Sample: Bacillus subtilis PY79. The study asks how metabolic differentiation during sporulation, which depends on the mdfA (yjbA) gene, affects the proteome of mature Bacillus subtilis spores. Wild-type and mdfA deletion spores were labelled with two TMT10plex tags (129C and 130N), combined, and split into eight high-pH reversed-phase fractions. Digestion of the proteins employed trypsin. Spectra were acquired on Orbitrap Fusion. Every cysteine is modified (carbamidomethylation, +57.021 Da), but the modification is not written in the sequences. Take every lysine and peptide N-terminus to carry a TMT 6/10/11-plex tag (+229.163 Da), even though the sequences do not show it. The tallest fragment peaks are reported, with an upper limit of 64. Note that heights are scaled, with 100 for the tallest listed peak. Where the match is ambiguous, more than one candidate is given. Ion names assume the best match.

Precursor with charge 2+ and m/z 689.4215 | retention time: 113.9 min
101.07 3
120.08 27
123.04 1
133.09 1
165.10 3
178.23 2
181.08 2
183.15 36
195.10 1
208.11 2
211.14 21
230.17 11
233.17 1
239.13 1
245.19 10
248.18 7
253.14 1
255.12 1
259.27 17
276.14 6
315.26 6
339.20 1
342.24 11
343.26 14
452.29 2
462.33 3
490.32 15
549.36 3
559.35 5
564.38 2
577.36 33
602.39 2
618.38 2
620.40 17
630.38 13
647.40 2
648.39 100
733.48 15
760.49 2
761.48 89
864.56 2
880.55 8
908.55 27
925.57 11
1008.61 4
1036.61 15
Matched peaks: 101.07 is Q immonium | 120.08 is F immonium | 183.15 is int. PL-CO | 211.14 is int. PL | 230.17 is intact tag | 245.19 is y2 | 276.14 is int. FQ | 315.26 is a1 | 339.20 is int. QPL | 342.24 is y3 | 343.26 is b1 | 452.29 is y4-H2O | 462.33 is a2 | 490.32 is b2 | 549.36 is a3 | 559.35 is b3-H2O | 577.36 is b3 | 620.40 is a4 | 630.38 is b4-H2O | 648.39 is b4 | 733.48 is a5 | 761.48 is b5 | 880.55 is a6 | 908.55 is b6 | 1008.61 is a7 | 1036.61 is b7
Interpretation: LFSAIFQPLL (very strong, 99%)
Molecular formula: C66[13C]4H109N12[15N]O15
Calculated mass: 1376.8271 Da
Mass error: +1.0 ppm
From protein: Putative zinc metalloprotease YwhC (ywhC, P70995)
Position in protein: 210-219
Protein's organism: Bacillus subtilis
Measured neutral mass: 1376.828 Da
Residues whose order the peaks leave open: none